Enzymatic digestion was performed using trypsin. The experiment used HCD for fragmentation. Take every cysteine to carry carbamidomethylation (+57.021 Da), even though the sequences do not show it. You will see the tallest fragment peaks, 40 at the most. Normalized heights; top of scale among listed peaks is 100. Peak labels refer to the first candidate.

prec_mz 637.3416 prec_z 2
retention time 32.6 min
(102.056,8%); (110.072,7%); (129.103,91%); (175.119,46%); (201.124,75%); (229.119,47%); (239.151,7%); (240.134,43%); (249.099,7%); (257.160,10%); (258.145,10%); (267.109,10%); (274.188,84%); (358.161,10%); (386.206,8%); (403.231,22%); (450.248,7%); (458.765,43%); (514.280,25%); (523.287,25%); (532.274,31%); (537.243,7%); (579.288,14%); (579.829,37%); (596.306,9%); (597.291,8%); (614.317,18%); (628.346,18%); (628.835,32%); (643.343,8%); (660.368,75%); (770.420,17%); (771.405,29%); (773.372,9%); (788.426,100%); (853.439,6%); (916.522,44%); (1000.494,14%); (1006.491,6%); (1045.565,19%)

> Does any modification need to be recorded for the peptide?
No, there is none to report.

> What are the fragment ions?
175.12 y1 +R
274.19 y2 +V
403.23 y3 +E
532.27 y4 +E
660.37 y5 +K
788.43 y6 +Q
916.52 y7 +K
458.77 y7^2
1045.57 y8 +E
523.29 y8^2
579.83 y9^2 +L
229.12 b2 +DL
358.16 b3 +E
614.32 b5 +KQ
1000.49 b8 +KEE
257.16 y2-NH3
386.21 y3-NH3
643.34 y5-NH3
770.42 y6-H2O
771.41 y6-NH3
450.25 y7-NH3^2
514.28 y8-H2O^2
596.31 b5-H2O
597.29 b5-NH3
853.44 b7-H2O
201.12 a2
628.84 precursor-NH3^2
240.13 int EK-H2O
258.15 int EK
102.06 imm(E)

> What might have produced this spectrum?
DLEKQKEEVR
Conf.: secure

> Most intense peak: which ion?
Ion: y6. m/z: 788.426. Corresponds to the last 6 residues (QKEEVR), charge 1+.

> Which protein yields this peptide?
Tripartite motif-containing protein 29 (TRIM29, Q14134), residues 320 to 329.

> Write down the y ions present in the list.
y1, y2, y3, y4, y5, y6, y7, y8 and y9.

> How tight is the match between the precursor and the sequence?
Error in ppm: +1.0 (calculated m/z 637.3410).